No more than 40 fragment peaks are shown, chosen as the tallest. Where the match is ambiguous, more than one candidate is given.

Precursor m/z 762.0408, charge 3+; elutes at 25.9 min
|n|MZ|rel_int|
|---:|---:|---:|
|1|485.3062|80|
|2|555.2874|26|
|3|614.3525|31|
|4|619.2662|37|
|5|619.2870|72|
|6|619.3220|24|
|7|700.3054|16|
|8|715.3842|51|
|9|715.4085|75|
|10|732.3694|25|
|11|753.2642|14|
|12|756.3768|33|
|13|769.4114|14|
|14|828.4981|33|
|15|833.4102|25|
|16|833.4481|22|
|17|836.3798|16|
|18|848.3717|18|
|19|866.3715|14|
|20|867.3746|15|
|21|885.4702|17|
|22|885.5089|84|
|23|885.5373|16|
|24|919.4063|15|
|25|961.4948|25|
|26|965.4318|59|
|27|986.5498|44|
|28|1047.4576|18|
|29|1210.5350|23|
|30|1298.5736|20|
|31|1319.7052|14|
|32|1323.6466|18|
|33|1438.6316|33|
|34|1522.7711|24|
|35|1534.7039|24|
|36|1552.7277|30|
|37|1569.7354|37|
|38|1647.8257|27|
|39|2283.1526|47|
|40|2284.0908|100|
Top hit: W(diox)ADSFGGLVFDATGITEPAGLK (prob. 0.35)
Precursor neutral mass: 2283.101 Da
Peak labels:
y5 485.31
y6 614.35
y7 715.41
b7 753.26
parent-NH3 3+ 756.38
y8 828.50
b8-H2O 848.37
b8 866.37
b8 isotope 867.37
y9 885.51
b9 965.43
y10 986.55
b12 1298.57
y13 1319.71
b14-H2O 1438.63
b15 1569.74

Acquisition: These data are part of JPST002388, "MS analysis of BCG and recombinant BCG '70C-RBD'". Experimental condition: organism: Mycobacterium bovis BCG; medium: Sauton medium; extract: SDS-PAGE gel band, in-gel trypsin digest. Proteins were subjected to digestion with trypsin. Acquisition instrument: TripleTOF 5600.